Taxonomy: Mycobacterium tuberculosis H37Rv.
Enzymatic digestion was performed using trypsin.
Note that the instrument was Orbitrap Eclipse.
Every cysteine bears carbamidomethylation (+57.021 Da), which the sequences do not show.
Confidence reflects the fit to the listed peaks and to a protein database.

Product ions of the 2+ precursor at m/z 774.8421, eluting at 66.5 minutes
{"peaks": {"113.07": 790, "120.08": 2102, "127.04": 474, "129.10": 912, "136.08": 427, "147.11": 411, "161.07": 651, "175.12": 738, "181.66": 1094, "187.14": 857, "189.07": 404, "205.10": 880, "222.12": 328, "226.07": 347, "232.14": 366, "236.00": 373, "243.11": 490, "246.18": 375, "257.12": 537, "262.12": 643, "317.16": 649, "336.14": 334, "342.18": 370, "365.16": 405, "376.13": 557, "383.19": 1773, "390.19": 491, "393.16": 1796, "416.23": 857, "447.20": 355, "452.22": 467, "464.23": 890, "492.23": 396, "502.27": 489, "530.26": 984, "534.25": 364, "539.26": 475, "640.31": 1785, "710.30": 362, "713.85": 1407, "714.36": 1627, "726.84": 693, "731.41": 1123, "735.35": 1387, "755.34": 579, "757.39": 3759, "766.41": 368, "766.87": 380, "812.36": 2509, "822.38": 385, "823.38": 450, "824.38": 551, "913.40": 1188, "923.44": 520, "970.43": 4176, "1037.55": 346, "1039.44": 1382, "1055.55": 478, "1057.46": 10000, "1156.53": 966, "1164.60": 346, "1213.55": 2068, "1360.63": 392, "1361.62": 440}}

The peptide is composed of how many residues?
16 residues in total.

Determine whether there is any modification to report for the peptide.
No, none.

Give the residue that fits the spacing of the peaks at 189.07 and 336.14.
Observed 147.07, residue mass 147.07, matched to phenylalanine (F).

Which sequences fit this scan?
GMFGVSGTGDTSGYGR 99%

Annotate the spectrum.
ion	m/z
y1	175.12
y2	232.14
y4	452.22
y5	539.26
y6	640.31
y7	755.34
y8	812.36
y9	913.40
y10	970.43
y11	1057.46
y12	1156.53
y13	1213.55
b2	189.07
b3	336.14
b4	393.16
b5	492.23
y11-18	1039.44
a2	161.07
a4	365.16
a5	464.23
int FG	205.10
immonium F	120.08
immonium Y	136.08